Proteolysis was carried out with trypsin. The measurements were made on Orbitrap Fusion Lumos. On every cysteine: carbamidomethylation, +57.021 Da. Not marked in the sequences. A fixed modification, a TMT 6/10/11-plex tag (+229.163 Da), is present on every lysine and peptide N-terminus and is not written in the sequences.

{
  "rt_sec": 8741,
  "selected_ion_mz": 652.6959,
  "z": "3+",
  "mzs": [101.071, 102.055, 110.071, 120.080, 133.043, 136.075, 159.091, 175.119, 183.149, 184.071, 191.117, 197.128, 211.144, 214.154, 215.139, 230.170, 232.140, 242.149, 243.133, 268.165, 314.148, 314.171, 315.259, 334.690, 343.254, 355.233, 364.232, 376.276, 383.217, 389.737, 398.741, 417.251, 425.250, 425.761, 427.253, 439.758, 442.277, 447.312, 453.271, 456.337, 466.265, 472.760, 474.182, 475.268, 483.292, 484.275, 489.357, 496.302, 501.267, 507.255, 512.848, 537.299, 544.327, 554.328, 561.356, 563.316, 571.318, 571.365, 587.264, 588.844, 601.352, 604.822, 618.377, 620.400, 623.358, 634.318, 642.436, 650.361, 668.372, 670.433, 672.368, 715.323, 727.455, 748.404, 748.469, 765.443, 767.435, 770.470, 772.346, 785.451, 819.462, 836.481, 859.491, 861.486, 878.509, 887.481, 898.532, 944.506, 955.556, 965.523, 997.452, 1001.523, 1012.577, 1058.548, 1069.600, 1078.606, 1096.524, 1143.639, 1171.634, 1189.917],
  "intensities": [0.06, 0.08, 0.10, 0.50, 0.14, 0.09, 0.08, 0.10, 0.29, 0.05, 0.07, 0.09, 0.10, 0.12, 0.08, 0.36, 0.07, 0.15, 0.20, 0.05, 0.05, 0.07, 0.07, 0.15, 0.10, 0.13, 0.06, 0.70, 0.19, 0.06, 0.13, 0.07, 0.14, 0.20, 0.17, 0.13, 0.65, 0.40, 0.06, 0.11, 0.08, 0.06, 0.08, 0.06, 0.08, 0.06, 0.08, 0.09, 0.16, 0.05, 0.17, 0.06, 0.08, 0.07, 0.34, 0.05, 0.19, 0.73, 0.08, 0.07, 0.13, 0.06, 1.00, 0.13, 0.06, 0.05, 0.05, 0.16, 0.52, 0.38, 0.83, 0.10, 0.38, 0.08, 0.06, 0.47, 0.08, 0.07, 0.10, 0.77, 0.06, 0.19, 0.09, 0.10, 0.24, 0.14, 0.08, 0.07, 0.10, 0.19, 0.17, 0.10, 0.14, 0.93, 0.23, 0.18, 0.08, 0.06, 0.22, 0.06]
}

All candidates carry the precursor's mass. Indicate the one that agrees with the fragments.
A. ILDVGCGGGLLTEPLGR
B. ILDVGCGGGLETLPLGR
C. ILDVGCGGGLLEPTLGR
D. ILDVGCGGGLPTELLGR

A, peptide ILDVGCGGGLLTEPLGR.

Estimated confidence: confident
Peak labels: {"imm. E": 102.055, "imm. C(cam)": 133.043, "y1": 175.119, "intact tag": 230.170, "y2": 232.140, "internal-PLG": 268.165, "a1": 315.259, "b1": 343.254, "y4-NH3": 425.250, "y4": 442.277, "b2": 456.337, "y5": 571.318, "b3": 571.365, "a4": 642.436, "b4": 670.433, "y6": 672.368, "b5": 727.455, "y7-H2O": 767.435, "y7": 785.451, "a6": 859.491, "b6": 887.481, "y8": 898.532, "b7": 944.506, "y9": 955.556, "b8": 1001.523, "y10": 1012.577, "b9": 1058.548, "y11": 1069.600, "a10": 1143.639, "b10": 1171.634}